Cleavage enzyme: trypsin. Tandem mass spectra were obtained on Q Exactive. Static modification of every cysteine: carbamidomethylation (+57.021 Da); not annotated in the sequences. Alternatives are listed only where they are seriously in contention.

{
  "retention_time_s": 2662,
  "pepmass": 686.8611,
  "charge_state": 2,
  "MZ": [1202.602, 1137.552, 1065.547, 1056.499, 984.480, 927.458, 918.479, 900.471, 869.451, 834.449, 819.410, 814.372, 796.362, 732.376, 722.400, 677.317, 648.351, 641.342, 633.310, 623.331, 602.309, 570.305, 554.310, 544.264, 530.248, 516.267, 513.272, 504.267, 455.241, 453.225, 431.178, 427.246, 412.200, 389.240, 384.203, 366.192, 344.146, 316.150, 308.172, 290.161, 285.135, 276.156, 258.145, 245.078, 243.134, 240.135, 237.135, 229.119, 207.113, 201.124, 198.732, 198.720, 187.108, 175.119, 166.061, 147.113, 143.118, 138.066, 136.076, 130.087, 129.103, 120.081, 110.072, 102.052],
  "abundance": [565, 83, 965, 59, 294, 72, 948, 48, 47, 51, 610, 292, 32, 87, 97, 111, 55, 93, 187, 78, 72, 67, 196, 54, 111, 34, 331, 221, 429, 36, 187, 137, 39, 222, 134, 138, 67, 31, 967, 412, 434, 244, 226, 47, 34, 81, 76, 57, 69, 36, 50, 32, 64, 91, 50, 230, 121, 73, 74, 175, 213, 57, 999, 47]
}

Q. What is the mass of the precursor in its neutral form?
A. 1371.708 Da. Working: subtract the proton mass 1.00728 from the m/z, then multiply by 2.

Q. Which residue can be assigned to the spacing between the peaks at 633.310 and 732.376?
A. Measured gap 99.066 versus residue mass 99.068: a match to valine (V).

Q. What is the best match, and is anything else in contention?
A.
1. AVHFVSVEDIEK: very high

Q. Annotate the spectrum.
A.
ion	m/z
y1	147.113
y2	276.156
y3	389.240
y4	504.267
y5	633.310
y6	732.376
y7	819.410
y8	918.479
y9	1065.547
y10	1202.602
b3	308.172
b4	455.241
b5	554.310
b6	641.342
b8	869.451
b9	984.480
y1-H2O	129.103
y1-NH3	130.087
y2-H2O	258.145
y8-H2O	900.471
b3-H2O	290.161
b6-H2O	623.331
b7-H2O	722.400
a2	143.118
a4	427.246
VS internal	187.108
VE-CO internal	201.124
VE internal	229.119
VH internal	237.135
IE internal	243.134
ED internal	245.078
HF internal	285.135
SVE internal	316.150
VED internal	344.146
VHF internal	384.203
SVED internal	431.178
H immonium	110.072
F immonium	120.081

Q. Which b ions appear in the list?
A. b3, b4, b5, b6, b8 and b9.

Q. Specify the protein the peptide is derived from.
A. Class B acid phosphatase (aphA, A0A0B7GUH3, Treponema phagedenis), residues 49 to 60.

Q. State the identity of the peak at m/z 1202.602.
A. The peak at m/z 1202.602 belongs to y10, i.e. the last 10 residues (HFVSVEDIEK), charge 1+.